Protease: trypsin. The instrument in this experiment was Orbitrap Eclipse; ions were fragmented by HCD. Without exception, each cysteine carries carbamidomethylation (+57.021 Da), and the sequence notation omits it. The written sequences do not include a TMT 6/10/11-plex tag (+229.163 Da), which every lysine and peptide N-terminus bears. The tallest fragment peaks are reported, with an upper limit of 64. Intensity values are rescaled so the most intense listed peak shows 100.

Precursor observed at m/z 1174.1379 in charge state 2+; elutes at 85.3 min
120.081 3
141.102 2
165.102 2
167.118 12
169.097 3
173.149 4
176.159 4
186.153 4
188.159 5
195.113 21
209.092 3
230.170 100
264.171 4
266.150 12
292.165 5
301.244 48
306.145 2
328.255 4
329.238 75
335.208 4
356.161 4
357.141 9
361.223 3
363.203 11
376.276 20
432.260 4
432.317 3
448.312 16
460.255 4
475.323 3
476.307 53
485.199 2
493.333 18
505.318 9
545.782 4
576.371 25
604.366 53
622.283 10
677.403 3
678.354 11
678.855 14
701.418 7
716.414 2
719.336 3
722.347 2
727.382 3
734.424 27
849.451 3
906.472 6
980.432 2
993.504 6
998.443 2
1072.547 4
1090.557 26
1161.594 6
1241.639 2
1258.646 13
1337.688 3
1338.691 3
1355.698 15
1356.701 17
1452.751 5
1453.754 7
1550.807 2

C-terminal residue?
Lysine (K).

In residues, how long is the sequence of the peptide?
It has 19 residues.

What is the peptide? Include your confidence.
VFQPPPPPPAPSGDGATEK (prob. 0.99)

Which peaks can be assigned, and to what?
230.170	tag ion
329.238	b1
604.366	b3
476.307	b2
301.244	a1
734.424	y5
1090.557	y9
576.371	a3
195.113	PP internal
376.276	y1
1356.701	y12 iso1
448.312	a2
1355.698	y12
678.855	y12++ iso1
1258.646	y11
167.118	PP-CO internal
266.150	PPA internal
678.354	y12++
363.203	PPPA internal
357.141	PSGD internal
505.318	y2
701.418	b4
1453.754	y13 iso1
906.472	y7
993.504	y8
1161.594	y10
1452.751	y13
292.165	PPP internal
545.782	y9++
1072.547	y9-H2O
460.255	PPPPA internal
677.403	y4
169.097	PA internal
1338.691	y12-H2O iso1
849.451	y6
120.081	immonium F
1337.688	y12-H2O
141.102	PA-CO internal
485.199	PSGDGA internal
716.414	y5-H2O

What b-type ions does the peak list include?
b1, b2, b3 and b4.

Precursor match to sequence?
The error is -0.6 ppm, given a calculated m/z of 1174.1385.

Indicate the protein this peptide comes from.
Neurabin-2 (Ppp1r9b, Q6R891), residues 250 to 268.

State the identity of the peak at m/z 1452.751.
m/z 1452.751 is due to y13, that is, the last 13 residues (PPPAPSGDGATEK), charge 1+.